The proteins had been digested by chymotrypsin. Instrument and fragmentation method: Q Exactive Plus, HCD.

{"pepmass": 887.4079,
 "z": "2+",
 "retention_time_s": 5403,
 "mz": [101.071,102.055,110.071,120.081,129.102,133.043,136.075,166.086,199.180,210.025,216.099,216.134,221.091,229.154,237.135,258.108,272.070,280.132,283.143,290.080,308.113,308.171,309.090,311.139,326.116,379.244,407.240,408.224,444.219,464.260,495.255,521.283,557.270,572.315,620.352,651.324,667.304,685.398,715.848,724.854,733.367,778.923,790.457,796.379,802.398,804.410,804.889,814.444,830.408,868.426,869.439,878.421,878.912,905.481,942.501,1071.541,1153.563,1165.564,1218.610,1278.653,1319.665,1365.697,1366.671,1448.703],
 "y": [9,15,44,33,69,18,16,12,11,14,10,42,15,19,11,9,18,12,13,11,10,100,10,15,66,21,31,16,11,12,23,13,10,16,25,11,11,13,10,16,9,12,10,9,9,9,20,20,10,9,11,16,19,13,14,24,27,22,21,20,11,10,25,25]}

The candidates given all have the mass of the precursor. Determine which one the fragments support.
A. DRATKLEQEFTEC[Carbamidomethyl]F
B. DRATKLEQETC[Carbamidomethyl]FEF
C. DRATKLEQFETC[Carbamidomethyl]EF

A, i.e. DRATKLEQEFTEC[Carbamidomethyl]F.

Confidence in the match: confident
Fragment ions: 326.12 y2; 120.08 Imm-F; 1448.70 b12; 1071.54 b9; 1218.61 b10; 814.44 b7; 133.04 Imm-C(cam); 572.32 b5; 724.85 b12^2+; 102.06 Imm-E; 942.50 b8; 685.40 b6; 166.09 y1; 444.22 b4; 1319.67 b11; 651.32 b11-18^2+; 715.85 b12-18^2+; 101.07 Imm-Q